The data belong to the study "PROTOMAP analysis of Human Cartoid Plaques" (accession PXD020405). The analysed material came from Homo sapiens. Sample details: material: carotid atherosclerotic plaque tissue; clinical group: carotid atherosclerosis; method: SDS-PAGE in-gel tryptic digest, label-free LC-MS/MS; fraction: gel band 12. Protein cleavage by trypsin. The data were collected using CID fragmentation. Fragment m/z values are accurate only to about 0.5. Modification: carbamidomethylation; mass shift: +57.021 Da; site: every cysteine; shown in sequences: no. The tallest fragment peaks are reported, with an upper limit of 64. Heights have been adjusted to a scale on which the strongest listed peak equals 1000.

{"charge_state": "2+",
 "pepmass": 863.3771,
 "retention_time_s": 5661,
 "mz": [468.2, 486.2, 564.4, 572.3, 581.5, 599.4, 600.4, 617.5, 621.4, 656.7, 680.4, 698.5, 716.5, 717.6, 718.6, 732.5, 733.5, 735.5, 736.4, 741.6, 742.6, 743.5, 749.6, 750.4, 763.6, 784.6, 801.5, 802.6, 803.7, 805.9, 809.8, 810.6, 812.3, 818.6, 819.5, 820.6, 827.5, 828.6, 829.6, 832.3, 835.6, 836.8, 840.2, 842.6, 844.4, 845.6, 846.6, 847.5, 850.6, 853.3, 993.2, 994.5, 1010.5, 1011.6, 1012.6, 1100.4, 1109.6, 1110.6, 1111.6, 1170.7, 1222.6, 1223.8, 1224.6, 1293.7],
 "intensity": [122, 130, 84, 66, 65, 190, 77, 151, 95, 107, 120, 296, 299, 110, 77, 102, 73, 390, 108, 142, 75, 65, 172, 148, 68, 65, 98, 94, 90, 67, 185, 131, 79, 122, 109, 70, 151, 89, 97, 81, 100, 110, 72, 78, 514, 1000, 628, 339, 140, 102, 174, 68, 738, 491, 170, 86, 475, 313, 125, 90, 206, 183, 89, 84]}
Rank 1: EDSTALVCDNGSGLCK
Conf.: 99%
Calculated mass: 1724.7346 Da
Precursor error: +3.0 ppm
Backbone bonds with an ion: 9 of 15
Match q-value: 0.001
Protein: Actin, aortic smooth muscle (ACTA2, P62736)
Position in protein: 5-20
Neutral mass: 1724.740 Da
Residues whose order the peaks leave open: E1-D2, S3-T4, S12-K16
Fragment assignments:
m/z 1010.5: y9
m/z 1011.6: y9 isotope
m/z 1109.6: y10
m/z 735.5: y7
m/z 1110.6: y10 isotope
m/z 716.5: b7
m/z 698.5: b7-H2O
m/z 1222.6: y11
m/z 599.4: b6-H2O
m/z 1223.8: y11 isotope
m/z 617.5: b6
m/z 741.6: y14 2+
m/z 850.6: y8
m/z 486.2: b5-H2O
m/z 717.6: b7 isotope
m/z 736.4: y7 isotope
m/z 621.4: y6
m/z 564.4: y5
m/z 1293.7: y12